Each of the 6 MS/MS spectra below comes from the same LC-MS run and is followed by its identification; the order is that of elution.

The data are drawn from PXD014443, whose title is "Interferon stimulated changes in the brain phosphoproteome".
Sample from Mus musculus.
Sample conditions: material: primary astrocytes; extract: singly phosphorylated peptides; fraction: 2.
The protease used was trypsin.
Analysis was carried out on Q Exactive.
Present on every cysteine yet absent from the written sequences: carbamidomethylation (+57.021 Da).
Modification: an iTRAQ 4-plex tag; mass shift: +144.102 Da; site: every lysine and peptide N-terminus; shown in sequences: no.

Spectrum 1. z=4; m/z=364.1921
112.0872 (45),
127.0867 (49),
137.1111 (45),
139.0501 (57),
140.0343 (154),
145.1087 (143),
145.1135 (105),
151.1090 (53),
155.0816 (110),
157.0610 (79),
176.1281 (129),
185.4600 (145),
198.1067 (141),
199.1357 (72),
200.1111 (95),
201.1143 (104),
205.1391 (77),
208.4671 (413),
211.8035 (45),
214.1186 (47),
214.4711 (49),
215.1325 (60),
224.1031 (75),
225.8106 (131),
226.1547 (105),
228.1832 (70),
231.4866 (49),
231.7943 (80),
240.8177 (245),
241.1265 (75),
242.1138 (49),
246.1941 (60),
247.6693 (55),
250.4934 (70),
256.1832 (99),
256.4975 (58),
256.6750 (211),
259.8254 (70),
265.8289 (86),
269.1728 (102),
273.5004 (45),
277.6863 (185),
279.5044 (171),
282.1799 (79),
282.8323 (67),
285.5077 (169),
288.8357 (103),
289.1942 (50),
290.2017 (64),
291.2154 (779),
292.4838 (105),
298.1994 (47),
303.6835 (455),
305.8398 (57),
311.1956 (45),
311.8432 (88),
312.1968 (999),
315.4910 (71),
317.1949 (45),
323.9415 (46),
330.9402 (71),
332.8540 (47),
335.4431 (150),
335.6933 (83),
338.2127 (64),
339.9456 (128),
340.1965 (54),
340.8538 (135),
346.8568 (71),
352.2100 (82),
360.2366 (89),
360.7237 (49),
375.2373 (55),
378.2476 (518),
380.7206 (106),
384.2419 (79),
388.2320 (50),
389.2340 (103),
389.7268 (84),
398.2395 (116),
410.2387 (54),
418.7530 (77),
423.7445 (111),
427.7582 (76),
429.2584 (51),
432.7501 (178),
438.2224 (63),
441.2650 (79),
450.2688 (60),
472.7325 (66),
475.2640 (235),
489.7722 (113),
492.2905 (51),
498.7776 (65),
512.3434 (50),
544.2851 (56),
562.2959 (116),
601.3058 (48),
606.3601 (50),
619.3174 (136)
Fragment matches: {"R-NH3 immonium": 112.0872, "intact tag": 145.1087, "b1++": 151.1090, "b3+++": 185.4600, "int PGS-H2O": 224.1031, "b4+++": 241.1265, "int PGS": 242.1138, "b3-NH3++": 269.1728, "b3++": 277.6863, "y1": 291.2154, "b6+++": 292.4838, "b4-H3PO4++": 312.1968, "y2-H2O": 360.2366, "b5-H3PO4++": 360.7237, "y2": 378.2476, "b6-H3PO4++": 389.2340, "b7-H3PO4++": 432.7501, "b6++": 438.2224, "b7-H2O++": 472.7325, "y3-NH3": 475.2640, "b8-H3PO4++": 489.7722, "y3": 492.2905, "y4-NH3": 562.2959, "y5-NH3": 619.3174}
Proposed peptide: RPRS(ph)PGSNSK
Conf.: 99%
Formula: C51[13C]6H101N20[15N]2O20P | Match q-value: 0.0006 | Precursor neutral mass: 1452.739 Da

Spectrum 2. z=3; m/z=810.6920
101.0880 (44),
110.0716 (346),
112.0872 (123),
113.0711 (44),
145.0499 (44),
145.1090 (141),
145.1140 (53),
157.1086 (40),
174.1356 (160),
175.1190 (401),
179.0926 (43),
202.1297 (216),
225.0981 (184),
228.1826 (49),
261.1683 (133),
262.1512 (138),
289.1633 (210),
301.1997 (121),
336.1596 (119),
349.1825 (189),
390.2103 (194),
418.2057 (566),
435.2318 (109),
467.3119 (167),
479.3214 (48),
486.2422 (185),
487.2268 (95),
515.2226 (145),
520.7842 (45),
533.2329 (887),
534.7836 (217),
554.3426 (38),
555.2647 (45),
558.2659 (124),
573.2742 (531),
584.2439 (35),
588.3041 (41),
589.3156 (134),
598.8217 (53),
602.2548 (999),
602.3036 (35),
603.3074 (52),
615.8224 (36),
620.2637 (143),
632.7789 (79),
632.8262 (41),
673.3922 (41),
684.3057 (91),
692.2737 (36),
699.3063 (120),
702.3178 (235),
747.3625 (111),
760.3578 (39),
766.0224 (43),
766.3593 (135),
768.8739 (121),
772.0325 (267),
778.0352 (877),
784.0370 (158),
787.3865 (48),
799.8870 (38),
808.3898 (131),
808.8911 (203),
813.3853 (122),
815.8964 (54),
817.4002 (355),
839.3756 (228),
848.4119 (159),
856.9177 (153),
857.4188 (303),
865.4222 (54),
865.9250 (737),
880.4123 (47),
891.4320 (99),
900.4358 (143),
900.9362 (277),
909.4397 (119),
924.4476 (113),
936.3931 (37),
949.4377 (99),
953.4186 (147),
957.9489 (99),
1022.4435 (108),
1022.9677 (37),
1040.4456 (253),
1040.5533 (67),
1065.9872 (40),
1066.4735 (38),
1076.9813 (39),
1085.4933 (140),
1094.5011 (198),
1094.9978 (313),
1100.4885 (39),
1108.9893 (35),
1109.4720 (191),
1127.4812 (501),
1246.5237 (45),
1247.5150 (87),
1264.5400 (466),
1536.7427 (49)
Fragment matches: {"H immonium": 110.0716, "R-NH3 immonium": 112.0872, "intact tag": 145.1090, "y1-H2O": 157.1086, "a1": 174.1356, "y1": 175.1190, "b1": 202.1297, "int HS": 225.0981, "a2": 261.1683, "y2": 262.1512, "b2": 289.1633, "y3": 349.1825, "a3": 390.2103, "b3": 418.2057, "int PPK": 467.3119, "y4": 486.2422, "b4-H2O": 515.2226, "b4": 533.2329, "b8-H3PO4++": 534.7836, "y5-H2O": 555.2647, "y5": 573.2742, "b5-H3PO4": 602.2548, "b9-H3PO4++": 603.3074, "y11++": 632.7789, "y6-H2O": 684.3057, "b6-H3PO4": 699.3063, "y6": 702.3178, "b12-H3PO4++": 747.3625, "y12-NH3++": 760.3578, "y12++": 768.8739, "parent-H3PO4+++": 778.0352, "y13-H2O++": 808.3898, "y13-NH3++": 808.8911, "b13-H3PO4++": 815.8964, "y13++": 817.4002, "y7": 839.3756, "y14-H2O++": 856.9177, "y14-NH3++": 857.4188, "y14++": 865.9250, "b14-H3PO4++": 880.4123, "y15-H3PO4++": 900.4358, "y15-H3PO4++ 13C": 900.9362, "y8-NH3": 936.3931, "y8": 953.4186, "y16-H3PO4++": 957.9489, "y9-H2O": 1022.4435, "y9": 1040.4456, "y18-H3PO4++": 1065.9872, "y10-H2O": 1109.4720, "y10": 1127.4812, "y11-H2O": 1246.5237, "y11-NH3": 1247.5150, "y11": 1264.5400, "y12": 1536.7427}
Proposed peptide: GSEDS(ph)PPKHSSNHESHSSR
Conf.: 99%
Formula: C89[13C]6H149N32[15N]2O39P | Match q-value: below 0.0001 | Precursor neutral mass: 2429.054 Da

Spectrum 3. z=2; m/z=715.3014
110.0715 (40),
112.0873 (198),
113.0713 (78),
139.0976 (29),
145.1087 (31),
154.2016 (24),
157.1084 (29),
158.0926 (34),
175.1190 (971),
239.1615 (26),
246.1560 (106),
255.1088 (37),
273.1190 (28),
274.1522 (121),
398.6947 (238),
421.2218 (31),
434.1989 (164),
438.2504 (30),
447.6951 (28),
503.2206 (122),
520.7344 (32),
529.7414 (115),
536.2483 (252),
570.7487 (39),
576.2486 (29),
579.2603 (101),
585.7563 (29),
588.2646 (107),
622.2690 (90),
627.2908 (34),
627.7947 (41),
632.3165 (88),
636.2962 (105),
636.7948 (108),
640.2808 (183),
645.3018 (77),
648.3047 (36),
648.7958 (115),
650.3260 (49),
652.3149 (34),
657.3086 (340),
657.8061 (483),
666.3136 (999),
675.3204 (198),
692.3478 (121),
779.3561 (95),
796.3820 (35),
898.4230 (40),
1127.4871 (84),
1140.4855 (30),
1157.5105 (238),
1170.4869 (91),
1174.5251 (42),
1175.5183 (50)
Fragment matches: {"H immonium": 110.0715, "R-NH3 immonium": 112.0873, "intact tag": 145.1087, "y1-H2O": 157.1084, "y1-NH3": 158.0926, "y1": 175.1190, "a1": 246.1560, "y2-NH3": 273.1190, "b1": 274.1522, "y7-H3PO4++": 398.6947, "b2": 421.2218, "y4": 434.1989, "y5-H3PO4": 503.2206, "y9-H3PO4++": 529.7414, "b3": 536.2483, "b9-H3PO4++": 579.2603, "y6-H3PO4": 640.2808, "parent-H3PO4++": 666.3136, "b4-NH3": 675.3204, "b4": 692.3478, "y7-H3PO4": 796.3820, "b6-H3PO4": 898.4230, "b9-H3PO4": 1157.5105}
Proposed peptide: EFDRHS(ph)GSDR
Conf.: 95%
Formula: C52[13C]3H85N19[15N]O23P | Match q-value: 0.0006 | Precursor neutral mass: 1428.588 Da

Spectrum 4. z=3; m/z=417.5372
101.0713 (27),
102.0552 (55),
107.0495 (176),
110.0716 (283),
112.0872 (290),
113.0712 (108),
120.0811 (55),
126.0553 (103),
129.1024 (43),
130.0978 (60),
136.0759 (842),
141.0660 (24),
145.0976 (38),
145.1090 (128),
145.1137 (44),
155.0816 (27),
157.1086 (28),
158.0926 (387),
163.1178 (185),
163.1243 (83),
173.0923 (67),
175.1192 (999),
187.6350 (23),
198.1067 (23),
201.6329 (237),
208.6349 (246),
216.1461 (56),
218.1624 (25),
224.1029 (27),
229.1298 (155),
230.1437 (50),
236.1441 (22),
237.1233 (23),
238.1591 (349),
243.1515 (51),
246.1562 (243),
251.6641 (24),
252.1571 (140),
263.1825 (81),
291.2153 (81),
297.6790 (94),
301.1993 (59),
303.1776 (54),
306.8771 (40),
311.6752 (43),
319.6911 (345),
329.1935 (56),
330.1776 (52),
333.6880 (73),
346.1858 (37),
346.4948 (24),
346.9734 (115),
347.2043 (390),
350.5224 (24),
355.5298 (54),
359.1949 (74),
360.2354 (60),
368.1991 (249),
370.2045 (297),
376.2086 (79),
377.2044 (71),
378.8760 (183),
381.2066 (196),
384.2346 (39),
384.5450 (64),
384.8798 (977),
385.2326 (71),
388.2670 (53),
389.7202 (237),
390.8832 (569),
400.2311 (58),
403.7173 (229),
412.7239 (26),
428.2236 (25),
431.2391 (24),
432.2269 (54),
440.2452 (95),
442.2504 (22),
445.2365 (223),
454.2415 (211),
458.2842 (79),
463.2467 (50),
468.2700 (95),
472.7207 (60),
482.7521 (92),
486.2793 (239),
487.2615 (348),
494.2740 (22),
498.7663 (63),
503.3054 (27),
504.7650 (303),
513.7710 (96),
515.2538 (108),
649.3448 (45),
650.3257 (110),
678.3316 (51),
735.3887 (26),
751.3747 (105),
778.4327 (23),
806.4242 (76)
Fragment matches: {"R-NH3 immonium": 112.0872, "Y immonium": 136.0759, "int AT-CO": 145.0976, "intact tag": 145.1090, "int AT-H2O": 155.0816, "y1-H2O": 157.1086, "y1-NH3": 158.0926, "int AT": 173.0923, "y1": 175.1192, "b2++": 201.6329, "a1": 218.1624, "y2-NH3": 229.1298, "b3-H2O++": 243.1515, "b1": 246.1562, "b3++": 252.1571, "y3-H2O": 329.1935, "y3-NH3": 330.1776, "b4++": 333.6880, "y3": 347.2043, "b5-H3PO4++": 368.1991, "parent-H3PO4+++": 384.8798, "b2-NH3": 385.2326, "y4-H2O": 400.2311, "b6-H3PO4++": 403.7173, "b7-H3PO4++": 454.2415, "b3-NH3": 486.2793, "y5-H3PO4": 487.2615, "b3": 503.3054, "b4-NH3": 649.3448, "y6-H3PO4": 650.3257, "b5-H3PO4": 735.3887, "y7-H3PO4": 751.3747, "b6-H3PO4": 806.4242}
Proposed peptide: TRTYS(ph)ATAR
Conf.: 98%
Formula: C46[13C]3H84N16[15N]O19P | Precursor neutral mass: 1249.590 Da

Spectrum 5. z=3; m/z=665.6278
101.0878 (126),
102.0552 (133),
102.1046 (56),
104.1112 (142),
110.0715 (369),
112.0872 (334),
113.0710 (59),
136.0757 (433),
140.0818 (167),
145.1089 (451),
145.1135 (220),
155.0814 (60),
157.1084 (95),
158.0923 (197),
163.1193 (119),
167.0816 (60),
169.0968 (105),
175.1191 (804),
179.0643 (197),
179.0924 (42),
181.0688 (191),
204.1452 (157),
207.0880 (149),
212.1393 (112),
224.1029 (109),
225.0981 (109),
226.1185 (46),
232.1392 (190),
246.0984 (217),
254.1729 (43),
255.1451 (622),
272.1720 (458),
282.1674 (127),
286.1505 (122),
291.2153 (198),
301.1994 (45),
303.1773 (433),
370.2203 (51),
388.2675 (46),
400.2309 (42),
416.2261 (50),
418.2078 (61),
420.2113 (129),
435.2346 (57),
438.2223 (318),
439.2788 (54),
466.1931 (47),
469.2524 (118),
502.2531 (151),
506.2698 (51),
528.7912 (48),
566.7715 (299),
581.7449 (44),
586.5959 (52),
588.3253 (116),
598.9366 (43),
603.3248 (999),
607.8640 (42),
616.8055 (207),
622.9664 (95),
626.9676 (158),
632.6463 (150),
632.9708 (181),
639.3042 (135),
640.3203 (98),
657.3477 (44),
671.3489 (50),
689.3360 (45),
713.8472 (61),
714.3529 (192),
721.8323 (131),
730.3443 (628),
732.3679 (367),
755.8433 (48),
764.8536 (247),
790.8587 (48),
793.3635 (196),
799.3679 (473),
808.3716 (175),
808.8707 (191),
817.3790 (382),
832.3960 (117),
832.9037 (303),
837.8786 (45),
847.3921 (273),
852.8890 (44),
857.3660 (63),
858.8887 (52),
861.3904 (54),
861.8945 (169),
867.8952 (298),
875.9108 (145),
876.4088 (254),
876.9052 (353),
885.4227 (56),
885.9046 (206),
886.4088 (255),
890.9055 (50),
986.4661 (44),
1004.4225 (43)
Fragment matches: {"E immonium": 102.0552, "H immonium": 110.0715, "R-NH3 immonium": 112.0872, "Y immonium": 136.0757, "intact tag": 145.1089, "y1-H2O": 157.1084, "y1-NH3": 158.0923, "int PA": 169.0968, "y1": 175.1191, "a1": 254.1729, "y2-NH3": 255.1451, "y2": 272.1720, "b1": 282.1674, "int ER": 286.1505, "y3-NH3": 418.2078, "y3": 435.2346, "b3-H3PO4": 438.2223, "y8++": 502.2531, "y4": 506.2698, "y9++": 566.7715, "y5": 603.3248, "parent-H3PO4+++": 632.9708, "y6-H2O": 714.3529, "y12-NH3++": 721.8323, "y12++": 730.3443, "y6": 732.3679, "y13-H3PO4++": 764.8536, "y14-H3PO4++": 808.3716, "y14-H3PO4++ 13C": 808.8707, "y7": 847.3921, "y14++": 857.3660, "b14-H3PO4++": 861.8945, "y8-NH3": 986.4661}
Proposed peptide: HSS(ph)PTEERDEPAYPR
Conf.: 95%
Formula: C78[13C]3H124N24[15N]O32P | Precursor neutral mass: 1993.862 Da

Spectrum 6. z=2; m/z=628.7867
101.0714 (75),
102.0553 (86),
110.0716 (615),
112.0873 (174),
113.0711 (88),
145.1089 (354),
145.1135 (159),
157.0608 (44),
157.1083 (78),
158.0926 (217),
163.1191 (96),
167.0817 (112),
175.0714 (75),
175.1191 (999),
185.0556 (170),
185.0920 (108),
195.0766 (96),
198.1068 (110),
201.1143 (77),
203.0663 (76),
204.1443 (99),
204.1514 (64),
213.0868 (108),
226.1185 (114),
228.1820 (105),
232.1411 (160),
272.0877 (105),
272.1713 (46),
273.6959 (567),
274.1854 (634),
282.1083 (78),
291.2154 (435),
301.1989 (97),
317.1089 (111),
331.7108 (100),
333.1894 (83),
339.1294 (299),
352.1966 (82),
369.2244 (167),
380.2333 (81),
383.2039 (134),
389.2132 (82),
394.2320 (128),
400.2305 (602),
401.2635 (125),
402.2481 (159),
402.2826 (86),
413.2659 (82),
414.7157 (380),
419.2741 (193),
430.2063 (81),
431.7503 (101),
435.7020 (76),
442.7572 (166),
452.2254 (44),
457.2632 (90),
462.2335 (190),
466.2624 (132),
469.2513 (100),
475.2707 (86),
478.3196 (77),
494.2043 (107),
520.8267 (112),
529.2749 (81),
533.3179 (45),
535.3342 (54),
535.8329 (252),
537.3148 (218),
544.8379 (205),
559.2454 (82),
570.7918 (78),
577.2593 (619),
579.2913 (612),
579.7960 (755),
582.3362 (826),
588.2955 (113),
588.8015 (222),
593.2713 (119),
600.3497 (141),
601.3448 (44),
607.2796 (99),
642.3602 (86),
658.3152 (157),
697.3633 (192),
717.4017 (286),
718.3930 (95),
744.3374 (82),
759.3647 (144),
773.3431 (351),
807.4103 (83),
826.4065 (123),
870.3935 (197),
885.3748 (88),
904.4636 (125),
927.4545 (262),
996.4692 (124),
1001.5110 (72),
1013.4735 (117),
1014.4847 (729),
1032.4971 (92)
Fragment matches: {"Q immonium": 101.0714, "E immonium": 102.0553, "R-NH3 immonium": 112.0873, "intact tag": 145.1089, "y1-H2O": 157.1083, "y1-NH3": 158.0926, "y1": 175.1191, "a1": 204.1443, "b1": 232.1411, "b2": 333.1894, "y3-NH3": 383.2039, "y3": 400.2305, "b3": 462.2335, "y4-H3PO4": 469.2513, "b4-H2O": 559.2454, "b4": 577.2593, "parent-H3PO4++": 579.7960, "y5-H3PO4": 582.3362, "y6-H3PO4": 697.3633, "b6-H3PO4": 759.3647, "y7-H3PO4": 826.4065, "y8-H3PO4": 927.4545}
Proposed peptide: STEDLS(ph)PQR
Conf.: 99%
Formula: C45[13C]3H82N14[15N]O22P | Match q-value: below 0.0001 | Precursor neutral mass: 1255.559 Da